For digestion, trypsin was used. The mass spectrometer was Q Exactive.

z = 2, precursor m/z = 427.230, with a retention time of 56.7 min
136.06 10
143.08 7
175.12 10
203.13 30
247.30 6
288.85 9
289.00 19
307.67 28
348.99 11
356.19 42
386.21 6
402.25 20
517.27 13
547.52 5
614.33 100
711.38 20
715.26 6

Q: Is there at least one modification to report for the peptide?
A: No reportable modification.

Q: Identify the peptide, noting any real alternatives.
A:
1) AAPPDNLR | 99%

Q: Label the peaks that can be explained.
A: 175.12 y1, 402.25 y3, 517.27 y4, 614.33 y5, 307.67 y5++, 711.38 y6, 356.19 y6++, 143.08 b2